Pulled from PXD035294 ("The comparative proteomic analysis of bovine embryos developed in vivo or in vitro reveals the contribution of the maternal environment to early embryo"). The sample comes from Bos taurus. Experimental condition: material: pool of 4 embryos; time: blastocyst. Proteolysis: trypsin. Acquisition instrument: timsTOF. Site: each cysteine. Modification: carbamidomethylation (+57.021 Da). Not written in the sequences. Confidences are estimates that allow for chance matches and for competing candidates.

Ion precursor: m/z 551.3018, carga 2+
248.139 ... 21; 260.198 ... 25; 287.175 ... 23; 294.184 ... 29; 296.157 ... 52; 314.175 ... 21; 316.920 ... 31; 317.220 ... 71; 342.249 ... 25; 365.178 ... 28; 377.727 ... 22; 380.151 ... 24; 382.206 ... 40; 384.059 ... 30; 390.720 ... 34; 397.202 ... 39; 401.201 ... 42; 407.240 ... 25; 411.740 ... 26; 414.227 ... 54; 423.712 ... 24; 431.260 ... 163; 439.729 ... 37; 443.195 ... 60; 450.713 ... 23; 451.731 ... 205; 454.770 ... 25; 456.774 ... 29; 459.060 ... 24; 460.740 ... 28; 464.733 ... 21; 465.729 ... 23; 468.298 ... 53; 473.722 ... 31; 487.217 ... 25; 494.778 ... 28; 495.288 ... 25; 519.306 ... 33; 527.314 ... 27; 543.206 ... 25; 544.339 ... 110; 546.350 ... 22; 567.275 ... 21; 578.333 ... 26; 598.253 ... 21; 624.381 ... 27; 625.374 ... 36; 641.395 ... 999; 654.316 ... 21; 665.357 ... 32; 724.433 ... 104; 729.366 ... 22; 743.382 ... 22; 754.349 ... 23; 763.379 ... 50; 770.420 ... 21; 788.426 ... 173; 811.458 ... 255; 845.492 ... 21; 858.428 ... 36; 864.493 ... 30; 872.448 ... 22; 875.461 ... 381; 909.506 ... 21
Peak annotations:
  260.198 y(2)
  296.157 b(3)-18
  314.175 b(3)
  317.220 y(3)
  382.206 PLNG internal
  414.227 y(4)-17
  431.260 y(4)
  443.195 b(4)-18
  494.778 y(9)(2+)
  495.288 PLNGL internal
  527.314 y(5)-17
  544.339 y(5)
  624.381 y(6)-17
  641.395 y(6)
  724.433 y(7)-64
  788.426 y(7)
  858.428 y(8)-17
  875.461 y(8)
Top hit: [+42.0106]-ALSM[+15.9949]PLNGLK
Assignment confidence: very high
Formula: C48H84N12O15S; Calculated mass: 1100.5900 Da; Precursor mass error: -0.8 ppm; Intensity explained: 59%; Bonds covered: 8 of 9; From protein: Chloride intracellular channel protein 4 (CLIC4, Q9XSA7); Location: 2-11; Protein's organism: Bos taurus; Measured neutral mass: 1100.589 Da; Order not shown by the fragments: L9-K10